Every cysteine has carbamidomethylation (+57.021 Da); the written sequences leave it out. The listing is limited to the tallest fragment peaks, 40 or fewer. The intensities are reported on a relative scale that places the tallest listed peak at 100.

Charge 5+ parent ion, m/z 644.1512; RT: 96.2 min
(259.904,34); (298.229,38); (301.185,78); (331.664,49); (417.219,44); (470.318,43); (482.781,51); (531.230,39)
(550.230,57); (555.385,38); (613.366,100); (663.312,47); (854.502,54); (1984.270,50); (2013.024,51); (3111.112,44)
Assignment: QDVSHLVALLERPGEKDYALQQLAQLGPK (weak, 60%)
Neutral mass: 3215.720 Da
Fragment matches: y3 = 301.185 | b6-H2O++ = 331.664 | b8-NH3++ = 417.219 | b5-NH3 = 550.230 | y6 = 613.366 | b6-NH3 = 663.312 | y8 = 854.502

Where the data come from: The sample is from Nitrospira moscoviensis. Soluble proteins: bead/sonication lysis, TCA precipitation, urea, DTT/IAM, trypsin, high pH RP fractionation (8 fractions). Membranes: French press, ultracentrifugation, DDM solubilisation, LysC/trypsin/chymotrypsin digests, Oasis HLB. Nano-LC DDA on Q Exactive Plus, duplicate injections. Experimental condition: run type: fraction series; strain: M-1; genome: NZ_CP011801.1; material: cells; medium: NOB mineral salts medium with nitrite; setting: membrane bioreactor, steady state; extract: soluble protein fraction, high pH reversed-phase fractionated; fraction: high pH fraction 7. The digestion used trypsin.